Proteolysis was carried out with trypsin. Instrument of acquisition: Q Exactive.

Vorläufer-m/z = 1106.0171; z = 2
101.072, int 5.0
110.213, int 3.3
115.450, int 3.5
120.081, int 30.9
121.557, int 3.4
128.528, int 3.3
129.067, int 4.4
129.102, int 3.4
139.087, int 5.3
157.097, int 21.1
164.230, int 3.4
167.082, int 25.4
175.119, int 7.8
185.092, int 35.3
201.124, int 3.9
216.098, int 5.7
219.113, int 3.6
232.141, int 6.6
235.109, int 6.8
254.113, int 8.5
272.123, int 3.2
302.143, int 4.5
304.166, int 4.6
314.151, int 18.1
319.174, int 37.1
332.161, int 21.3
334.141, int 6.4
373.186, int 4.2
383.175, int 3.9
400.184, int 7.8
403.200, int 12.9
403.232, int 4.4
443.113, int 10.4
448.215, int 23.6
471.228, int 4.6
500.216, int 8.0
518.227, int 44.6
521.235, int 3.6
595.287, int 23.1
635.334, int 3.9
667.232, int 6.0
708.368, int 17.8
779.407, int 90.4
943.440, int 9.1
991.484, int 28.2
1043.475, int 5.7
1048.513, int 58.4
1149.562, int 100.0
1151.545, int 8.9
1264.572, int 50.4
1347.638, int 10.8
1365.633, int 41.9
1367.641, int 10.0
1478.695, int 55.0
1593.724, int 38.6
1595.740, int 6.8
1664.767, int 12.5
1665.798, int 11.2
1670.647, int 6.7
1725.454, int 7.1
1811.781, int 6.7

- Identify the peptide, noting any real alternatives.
    GASPSFADLTDTGPDALFESGR (confidence 0.99)

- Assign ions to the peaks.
  175.119 -> y1 +R, 232.141 -> y2 +G, 319.174 -> y3 +S, 448.215 -> y4 +E, 595.287 -> y5 +F, 708.368 -> y6 +L, 779.407 -> y7 +A, 991.484 -> y9 +PD, 1048.513 -> y10 +G, 1149.562 -> y11 +T, 1264.572 -> y12 +D, 1365.633 -> y13 +T, 1478.695 -> y14 +L, 1593.724 -> y15 +D, 1664.767 -> y16 +A, 129.067 -> b2 +GA, 216.098 -> b3 +S, 400.184 -> b5 +PS, 302.143 -> y3-NH3, 1347.638 -> y13-H2O, 101.072 -> a2, 157.097 -> int. SP-CO, 167.082 -> int. SP-H2O, 185.092 -> int. SP, 219.113 -> int. FA, 235.109 -> int. SF, 254.113 -> int. SPS-H2O, 272.123 -> int. SPS, 314.151 -> int. PSF-H2O, 332.161 -> int. PSF, 334.141 -> int. FAD, 403.200 -> int. PSFA, 518.227 -> int. PSFAD, 120.081 -> imm F

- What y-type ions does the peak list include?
  y1, y2, y3, y4, y5, y6, y7, y9, y10, y11, y12, y13, y14, y15 and y16.

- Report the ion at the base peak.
  Peak m/z 1149.562 -> y11: the last 11 residues (TGPDALFESGR), charge 1+.